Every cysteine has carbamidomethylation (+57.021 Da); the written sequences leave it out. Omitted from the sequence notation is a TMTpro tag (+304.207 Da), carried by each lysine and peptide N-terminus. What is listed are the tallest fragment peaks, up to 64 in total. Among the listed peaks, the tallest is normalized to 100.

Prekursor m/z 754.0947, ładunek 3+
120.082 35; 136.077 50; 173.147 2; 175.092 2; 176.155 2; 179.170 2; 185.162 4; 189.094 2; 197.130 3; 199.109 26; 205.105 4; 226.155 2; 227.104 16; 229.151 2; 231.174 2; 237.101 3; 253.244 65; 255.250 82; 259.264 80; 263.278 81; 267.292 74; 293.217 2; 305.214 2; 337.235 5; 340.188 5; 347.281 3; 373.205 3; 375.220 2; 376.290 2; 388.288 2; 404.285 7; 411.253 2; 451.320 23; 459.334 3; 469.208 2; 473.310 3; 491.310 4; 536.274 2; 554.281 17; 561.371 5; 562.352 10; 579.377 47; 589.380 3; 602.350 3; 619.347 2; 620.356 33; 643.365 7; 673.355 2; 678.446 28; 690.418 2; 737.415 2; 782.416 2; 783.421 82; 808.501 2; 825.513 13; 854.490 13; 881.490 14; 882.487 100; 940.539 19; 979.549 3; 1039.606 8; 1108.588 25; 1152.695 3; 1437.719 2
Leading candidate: VSEYVPEIVDFVQK
Chance of being right: 0.99
Molecular formula: C93[13C]14H168N18[15N]4O30
Order taken from the database: none
Labelled peaks:
imm F 120.082
imm Y 136.077
int VP 197.130
int PE-CO 199.109
int PE 227.104
tag ion 305.214
int PEI 340.188
a(1)+ 376.290
b(1)+ 404.285
y(1)+ 451.320
b(2)-H2O+ 473.310
b(2)+ 491.310
int PEIVD 554.281
y(2)-H2O+ 561.371
y(2)-NH3+ 562.352
y(2)+ 579.377
b(3)-H2O+ 602.350
b(3)+ 620.356
y(3)+ 678.446
b(4)+ 783.421
y(4)+ 825.513
a(5)+ 854.490
b(5)+ 882.487
y(5)+ 940.539
b(6)+ 979.549
y(6)+ 1039.606
b(7)+ 1108.588
y(7)+ 1152.695

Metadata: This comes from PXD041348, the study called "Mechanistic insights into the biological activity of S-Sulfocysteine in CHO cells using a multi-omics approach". The sample was taken from Cricetulus griseus. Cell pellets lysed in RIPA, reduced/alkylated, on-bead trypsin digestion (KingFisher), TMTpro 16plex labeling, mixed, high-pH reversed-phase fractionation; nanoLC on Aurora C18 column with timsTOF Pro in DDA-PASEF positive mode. Recorded for this sample: run type: fraction series; strain: CHO-K1 GS; material: cells; extract: tryptic peptides, high pH reversed-phase fraction; fraction: fraction 3. The digest was prepared with trypsin. Measured on timsTOF Pro.